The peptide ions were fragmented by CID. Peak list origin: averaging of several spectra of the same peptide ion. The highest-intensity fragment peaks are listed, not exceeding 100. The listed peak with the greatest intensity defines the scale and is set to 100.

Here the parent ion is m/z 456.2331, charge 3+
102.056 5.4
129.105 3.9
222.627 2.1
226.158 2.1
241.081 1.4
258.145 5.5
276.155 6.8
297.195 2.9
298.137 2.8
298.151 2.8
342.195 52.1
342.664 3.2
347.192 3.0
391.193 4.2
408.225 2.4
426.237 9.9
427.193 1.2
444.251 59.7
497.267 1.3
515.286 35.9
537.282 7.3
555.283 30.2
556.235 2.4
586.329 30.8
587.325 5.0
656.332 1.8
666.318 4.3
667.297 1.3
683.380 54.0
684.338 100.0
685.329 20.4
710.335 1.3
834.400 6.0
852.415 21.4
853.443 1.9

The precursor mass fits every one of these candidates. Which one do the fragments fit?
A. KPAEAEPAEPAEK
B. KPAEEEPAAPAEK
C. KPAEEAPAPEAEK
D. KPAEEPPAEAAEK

B, peptide KPAEEEPAAPAEK.

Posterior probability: 99%
What each peak is: 102.056 is E immonium; 129.105 is y1-H2O; 222.627 is y4²⁺; 226.158 is b2; 258.145 is y5²⁺; 276.155 is y2; 297.195 is b3; 298.137 is int PAE; 342.195 is y7²⁺; 342.664 is b6²⁺; 347.192 is y3; 391.193 is b7²⁺; 408.225 is b4-H2O; 426.237 is b4; 444.251 is y4; 497.267 is y5-H2O; 515.286 is y5; 537.282 is b5-H2O; 555.283 is b5; 556.235 is int PAEEE; 586.329 is y6; 587.325 is y6 M+1; 656.332 is a6; 666.318 is b6-H2O; 667.297 is b6-NH3; 683.380 is y7; 684.338 is b6; 685.329 is b6 M+1; 834.400 is b8-H2O; 852.415 is b8